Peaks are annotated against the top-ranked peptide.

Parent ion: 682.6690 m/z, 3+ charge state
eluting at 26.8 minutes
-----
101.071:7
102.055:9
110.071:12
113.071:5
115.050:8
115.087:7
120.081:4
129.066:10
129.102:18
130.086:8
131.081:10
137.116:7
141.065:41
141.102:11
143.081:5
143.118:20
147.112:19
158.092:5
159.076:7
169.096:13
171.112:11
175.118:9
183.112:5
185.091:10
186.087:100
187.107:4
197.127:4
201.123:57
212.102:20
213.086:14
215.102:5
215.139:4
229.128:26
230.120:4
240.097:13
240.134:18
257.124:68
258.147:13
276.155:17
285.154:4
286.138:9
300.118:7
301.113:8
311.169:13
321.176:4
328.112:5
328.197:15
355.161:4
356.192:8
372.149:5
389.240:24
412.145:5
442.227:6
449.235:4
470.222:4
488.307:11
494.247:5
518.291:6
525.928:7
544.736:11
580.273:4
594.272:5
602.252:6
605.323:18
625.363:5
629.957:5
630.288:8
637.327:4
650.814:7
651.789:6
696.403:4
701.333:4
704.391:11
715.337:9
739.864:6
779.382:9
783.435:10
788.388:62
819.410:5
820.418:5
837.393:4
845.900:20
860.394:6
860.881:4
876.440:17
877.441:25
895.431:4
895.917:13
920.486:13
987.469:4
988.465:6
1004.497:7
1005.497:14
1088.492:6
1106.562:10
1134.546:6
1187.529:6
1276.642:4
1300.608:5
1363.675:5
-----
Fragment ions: 147.112 [y1], 276.155 [y2], 389.240 [y3], 488.307 [y4], 625.363 [y5], 696.403 [y6], 783.435 [y7], 920.486 [y8], 1106.562 [y9], 1363.675 [y12], 739.864 [y13^2], 788.388 [y14^2], 845.900 [y15^2], 895.431 [y16^2], 115.050 [b2], 186.087 [b3], 257.124 [b4], 356.192 [b5], 129.102 [y1-H2O], 130.086 [y1-NH3], 258.147 [y2-H2O], 779.382 [y14-H2O^2], 837.393 [y15-NH3^2], 158.092 [a3], 229.128 [a4], 328.197 [a5], 286.138 [int. AVD], 300.118 [int. PDS], 328.112 [int. DPD], 470.222 [int. PDSGL], 102.055 [imm E], 110.071 [imm H]
Peptide candidates:
  GGAAVDPDSGLE[Carbamidomethyl]HSAHVLEK | 0.70
  other | 0.30
Neutral mass: 2044.985 Da

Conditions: The biological source of the sample is Homo sapiens. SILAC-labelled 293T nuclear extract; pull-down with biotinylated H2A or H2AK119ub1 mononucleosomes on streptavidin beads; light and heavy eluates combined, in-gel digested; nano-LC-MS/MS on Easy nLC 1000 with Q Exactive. The sample: strain: HEK293T; material: nuclear extract pull-down; extract: mononucleosome pull-down, in-gel digest; bait: H2AK119ub1 mononucleosome and unmodified H2A mononucleosome mixed. Digestion enzyme: trypsin. Precursors were fragmented using HCD; instrument: Q Exactive.